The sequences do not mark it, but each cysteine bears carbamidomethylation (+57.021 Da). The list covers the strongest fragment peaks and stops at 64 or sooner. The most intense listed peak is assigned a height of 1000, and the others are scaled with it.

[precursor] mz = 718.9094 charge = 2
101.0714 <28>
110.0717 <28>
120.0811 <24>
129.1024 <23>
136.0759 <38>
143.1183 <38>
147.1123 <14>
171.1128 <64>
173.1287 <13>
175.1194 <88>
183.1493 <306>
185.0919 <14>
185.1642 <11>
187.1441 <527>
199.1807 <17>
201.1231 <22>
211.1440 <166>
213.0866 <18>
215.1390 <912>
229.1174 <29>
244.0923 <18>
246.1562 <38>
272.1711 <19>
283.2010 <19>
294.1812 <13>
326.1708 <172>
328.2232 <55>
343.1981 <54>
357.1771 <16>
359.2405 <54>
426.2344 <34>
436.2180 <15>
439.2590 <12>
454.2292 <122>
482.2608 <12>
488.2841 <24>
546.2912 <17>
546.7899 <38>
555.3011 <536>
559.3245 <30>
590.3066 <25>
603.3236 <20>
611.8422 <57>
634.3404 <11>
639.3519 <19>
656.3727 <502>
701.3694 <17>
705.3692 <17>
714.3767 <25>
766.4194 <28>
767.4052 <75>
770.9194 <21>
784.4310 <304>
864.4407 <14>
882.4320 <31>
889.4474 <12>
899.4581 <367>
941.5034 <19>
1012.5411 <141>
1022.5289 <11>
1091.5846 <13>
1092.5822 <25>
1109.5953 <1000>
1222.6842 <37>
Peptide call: TLIPLDQPAELAR [confident]
Elemental formula: C64H109N17O20
Calculated mass: 1435.8035 Da
Mass error: +0.5 ppm
Matched intensity: 89%
Protein match: Oxidoreductase (FRAAL2452, Q0RMZ5)
Precursor neutral mass: 1435.804 Da
Peak labels: 101.0714: imm. Q, 175.1194: y1, 183.1493: int. IP-CO, 187.1441: a2, 201.1231: int. LD-CO, 211.1440: int. IP, 215.1390: b2, 229.1174: int. LD, 244.0923: int. DQ, 246.1562: y2, 326.1708: int. PLD, 328.2232: b3, 357.1771: int. LDQ, 359.2405: y3, 454.2292: int. PLDQ, 482.2608: int. PAELA, 488.2841: y4, 546.2912: y10-H2O²⁺, 546.7899: y10-NH3²⁺, 555.3011: y10²⁺, 559.3245: y5, 611.8422: y11²⁺, 639.3519: y6-NH3, 656.3727: y6, 766.4194: y7-H2O, 767.4052: y7-NH3, 784.4310: y7, 882.4320: y8-NH3, 899.4581: y8, 1012.5411: y9, 1091.5846: y10-H2O, 1109.5953: y10, 1222.6842: y11

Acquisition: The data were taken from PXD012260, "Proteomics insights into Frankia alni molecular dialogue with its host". Taxonomy: Frankia alni ACN14a. Conditions of this sample: strain: ACN14a. Protease: trypsin. Analysis was carried out on Q Exactive.